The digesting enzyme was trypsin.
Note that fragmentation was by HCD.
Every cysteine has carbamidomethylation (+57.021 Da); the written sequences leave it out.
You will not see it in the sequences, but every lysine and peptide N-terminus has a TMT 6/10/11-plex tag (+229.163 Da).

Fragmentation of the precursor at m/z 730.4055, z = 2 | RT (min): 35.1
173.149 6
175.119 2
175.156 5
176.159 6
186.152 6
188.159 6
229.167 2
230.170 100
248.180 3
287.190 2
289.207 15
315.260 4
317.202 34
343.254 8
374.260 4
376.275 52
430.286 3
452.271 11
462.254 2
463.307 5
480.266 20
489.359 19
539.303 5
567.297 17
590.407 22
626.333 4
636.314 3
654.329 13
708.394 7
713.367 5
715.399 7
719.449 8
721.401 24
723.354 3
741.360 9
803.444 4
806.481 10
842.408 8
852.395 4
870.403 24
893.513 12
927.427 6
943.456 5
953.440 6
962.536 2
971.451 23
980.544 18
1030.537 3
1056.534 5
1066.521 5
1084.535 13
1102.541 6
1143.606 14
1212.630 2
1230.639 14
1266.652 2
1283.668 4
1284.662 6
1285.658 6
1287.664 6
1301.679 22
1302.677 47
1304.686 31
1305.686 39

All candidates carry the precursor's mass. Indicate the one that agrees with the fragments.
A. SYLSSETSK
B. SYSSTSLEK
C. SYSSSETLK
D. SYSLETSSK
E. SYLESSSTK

Choice C, SYSSSETLK.

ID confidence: very strong, 99%
Peak annotations:
m/z 230.170: tag ion
m/z 289.207: a1+
m/z 317.202: b1+
m/z 376.275: y1+
m/z 452.271: a2+
m/z 462.254: b2-H2O+
m/z 480.266: b2+
m/z 489.359: y2+
m/z 539.303: a3+
m/z 567.297: b3+
m/z 590.407: y3+
m/z 626.333: a4+
m/z 636.314: b4-H2O+
m/z 654.329: b4+
m/z 713.367: a5+
m/z 719.449: y4+
m/z 721.401: precursor-H2O++
m/z 723.354: b5-H2O+
m/z 741.360: b5+
m/z 806.481: y5+
m/z 842.408: a6+
m/z 852.395: b6-H2O+
m/z 870.403: b6+
m/z 893.513: y6+
m/z 943.456: a7+
m/z 953.440: b7-H2O+
m/z 962.536: y7-H2O+
m/z 971.451: b7+
m/z 980.544: y7+
m/z 1056.534: a8+
m/z 1066.521: b8-H2O+
m/z 1084.535: b8+
m/z 1143.606: y8+